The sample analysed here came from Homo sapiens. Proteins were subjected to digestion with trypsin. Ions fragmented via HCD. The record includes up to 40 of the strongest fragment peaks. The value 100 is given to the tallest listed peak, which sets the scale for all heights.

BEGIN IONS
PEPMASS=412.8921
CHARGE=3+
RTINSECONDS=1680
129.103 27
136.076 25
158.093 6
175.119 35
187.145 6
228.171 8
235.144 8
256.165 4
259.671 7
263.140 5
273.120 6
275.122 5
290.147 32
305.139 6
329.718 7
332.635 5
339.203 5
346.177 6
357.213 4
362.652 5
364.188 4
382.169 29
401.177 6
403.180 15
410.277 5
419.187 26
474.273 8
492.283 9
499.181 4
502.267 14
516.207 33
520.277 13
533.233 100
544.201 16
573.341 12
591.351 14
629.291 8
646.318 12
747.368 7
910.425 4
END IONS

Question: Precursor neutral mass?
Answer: Result 1235.654 Da; calc: (m/z − 1.00728) × 3.

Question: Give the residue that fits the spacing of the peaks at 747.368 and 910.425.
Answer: Subtraction gives 163.057, which matches the residue mass of tyrosine (Y) (163.063).

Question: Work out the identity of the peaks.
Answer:
m/z 175.119: y1 +R
m/z 290.147: y2 +D
m/z 419.187: y3 +E
m/z 533.233: y4 +N
m/z 646.318: y5 +L
m/z 747.368: y6 +T
m/z 910.425: y7 +Y
m/z 228.171: b2 +VK
m/z 591.351: b5 +VYT
m/z 158.093: y1-NH3
m/z 273.120: y2-NH3
m/z 401.177: y3-H2O
m/z 516.207: y4-NH3
m/z 629.291: y5-NH3
m/z 573.341: b5-H2O
m/z 235.144: int. VY-CO
m/z 263.140: int. VY
m/z 346.177: int. VYT-H2O
m/z 364.188: int. VYT
m/z 492.283: int. KVYT
m/z 136.076: Y immonium

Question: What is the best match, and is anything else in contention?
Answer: VKVYTLNEDR
Confidence: very strong